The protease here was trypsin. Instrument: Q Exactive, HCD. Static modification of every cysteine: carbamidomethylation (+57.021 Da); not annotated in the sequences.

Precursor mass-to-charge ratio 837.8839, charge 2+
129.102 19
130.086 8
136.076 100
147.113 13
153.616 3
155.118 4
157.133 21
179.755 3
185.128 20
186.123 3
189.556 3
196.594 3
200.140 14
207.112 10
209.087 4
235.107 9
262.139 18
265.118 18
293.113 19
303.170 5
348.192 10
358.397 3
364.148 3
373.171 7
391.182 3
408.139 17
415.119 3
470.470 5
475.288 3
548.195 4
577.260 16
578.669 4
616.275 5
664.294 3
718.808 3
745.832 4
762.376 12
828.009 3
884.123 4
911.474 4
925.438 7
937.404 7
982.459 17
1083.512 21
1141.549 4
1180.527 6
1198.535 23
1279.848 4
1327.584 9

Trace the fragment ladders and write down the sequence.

The precursor sits at m/z 837.8839 with charge 2+, so the neutral mass is 1673.753 Da.

Beginning at water plus a proton (19.018), read the y ions from the C-terminus:
y1 147.113: +128.095 = K
y2 262.139: +115.026 = D
y3 391.182: +129.043 = E
y4 577.260: +186.078 = W
y6 762.376: +185.116 = a gap that could be G + K
y7 925.438: +163.062 = Y
y8 982.459: +57.021 = G
y9 1083.512: +101.053 = T
y10 1198.535: +115.023 = D
y11 1327.584: +129.049 = E
Subtracting the last y ion from MH+: 347.18 = a stretch that the mass alone does not identify

The b series goes from the N-terminus, and its starting value is a proton (1.007):
b2 185.128: +184.121 = a gap that could be A + L/I
b3 348.192: +163.064 = Y

That gives [gap 184.121]YEDTGY[gap 185.116]WEDK; these steps do not settle the rest.

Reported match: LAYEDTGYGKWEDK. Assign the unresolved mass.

184.121 = LA (calculated 184.121)
185.116 = GK (calculated 185.116)
Calculated mass 1673.757 Da; observed 1673.753 Da.

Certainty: confident
Peak labels: 129.102 = y1-H2O, 130.086 = y1-NH3, 136.076 = imm. Y, 147.113 = y1, 157.133 = a2, 185.128 = b2, 186.123 = int(GK), 207.112 = int(AY-CO), 235.107 = int(AY), 262.139 = y2, 265.118 = int(YE-CO), 293.113 = int(YE), 348.192 = b3, 364.148 = int(AYE), 373.171 = y3-H2O, 391.182 = y3, 408.139 = int(YED), 577.260 = y4, 664.294 = y11^2, 745.832 = y12^2, 762.376 = y6, 925.438 = y7, 982.459 = y8, 1083.512 = y9, 1180.527 = y10-H2O, 1198.535 = y10, 1327.584 = y11